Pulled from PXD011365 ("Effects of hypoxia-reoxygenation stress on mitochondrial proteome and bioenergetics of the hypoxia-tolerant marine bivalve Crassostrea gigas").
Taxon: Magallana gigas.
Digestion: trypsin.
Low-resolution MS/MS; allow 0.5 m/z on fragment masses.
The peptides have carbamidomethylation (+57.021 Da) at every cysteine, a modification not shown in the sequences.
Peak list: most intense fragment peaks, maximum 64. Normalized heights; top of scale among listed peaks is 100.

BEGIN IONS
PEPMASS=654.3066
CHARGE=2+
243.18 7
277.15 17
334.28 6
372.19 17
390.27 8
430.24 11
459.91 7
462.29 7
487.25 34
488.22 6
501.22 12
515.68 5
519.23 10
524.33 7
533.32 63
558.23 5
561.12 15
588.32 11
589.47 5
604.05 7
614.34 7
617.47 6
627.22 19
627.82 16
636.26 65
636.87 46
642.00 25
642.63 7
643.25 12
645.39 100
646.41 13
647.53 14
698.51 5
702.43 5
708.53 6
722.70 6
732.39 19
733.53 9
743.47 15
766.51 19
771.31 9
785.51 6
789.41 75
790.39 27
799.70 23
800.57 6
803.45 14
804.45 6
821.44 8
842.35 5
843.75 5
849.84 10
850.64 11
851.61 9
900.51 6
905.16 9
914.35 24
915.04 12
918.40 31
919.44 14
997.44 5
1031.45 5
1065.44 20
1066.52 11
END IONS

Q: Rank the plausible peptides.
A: ELFEGSGTGPGEK
Confidence: confident, 99%

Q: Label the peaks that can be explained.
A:
- y4, 430.24
- y5, 487.25
- y6, 588.32
- y8, 732.39
- y9, 789.41
- y10, 918.40
- y10²⁺, 459.91
- y11, 1065.44
- y11²⁺, 533.32
- b2, 243.18
- b3, 390.27
- b4, 519.23
- b8, 821.44
- y10-H2O, 900.51
- b3-H2O, 372.19
- b4-H2O, 501.22
- b5-H2O, 558.23
- b7-H2O, 702.43
- b8-H2O, 803.45
- y5 isotope, 488.22
- y6 isotope, 589.47
- y8 isotope, 733.53
- y9 isotope, 790.39
- b8-H2O isotope, 804.45
- y10 isotope, 919.44
- y11 isotope, 1066.52